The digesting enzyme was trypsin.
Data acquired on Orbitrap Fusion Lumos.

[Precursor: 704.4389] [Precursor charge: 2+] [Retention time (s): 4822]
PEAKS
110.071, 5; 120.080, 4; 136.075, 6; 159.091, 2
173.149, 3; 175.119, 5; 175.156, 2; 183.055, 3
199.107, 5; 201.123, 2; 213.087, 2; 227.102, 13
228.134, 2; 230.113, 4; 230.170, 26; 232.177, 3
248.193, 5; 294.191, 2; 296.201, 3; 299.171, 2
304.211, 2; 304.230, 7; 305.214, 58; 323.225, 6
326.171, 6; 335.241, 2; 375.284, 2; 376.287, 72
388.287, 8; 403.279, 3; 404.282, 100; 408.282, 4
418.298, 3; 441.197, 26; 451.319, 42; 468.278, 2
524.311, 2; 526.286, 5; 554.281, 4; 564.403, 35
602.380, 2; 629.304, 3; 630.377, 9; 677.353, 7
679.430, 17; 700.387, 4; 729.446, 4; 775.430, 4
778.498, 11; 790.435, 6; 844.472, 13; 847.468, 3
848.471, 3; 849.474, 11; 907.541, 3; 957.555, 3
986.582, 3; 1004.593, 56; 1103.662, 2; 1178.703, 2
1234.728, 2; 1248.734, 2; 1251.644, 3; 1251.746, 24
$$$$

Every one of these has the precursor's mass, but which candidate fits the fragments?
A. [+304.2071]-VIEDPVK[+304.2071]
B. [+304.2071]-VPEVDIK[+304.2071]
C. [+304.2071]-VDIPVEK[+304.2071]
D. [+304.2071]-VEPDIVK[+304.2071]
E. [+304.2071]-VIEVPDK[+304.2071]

B

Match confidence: 99%
Annotation:
199.107 → int(PE-CO)
227.102 → int(PE)
305.214 → whole tag
326.171 → int(PEV)
376.287 → a_1
404.282 → b_1
441.197 → int(PEVD)
451.319 → y_1
554.281 → int(PEVDI)
564.403 → y_2
602.380 → a_3
630.377 → b_3
679.430 → y_3
729.446 → b_4
778.498 → y_4
844.472 → b_5
907.541 → y_5
957.555 → b_6
986.582 → y_6-H2O
1004.593 → y_6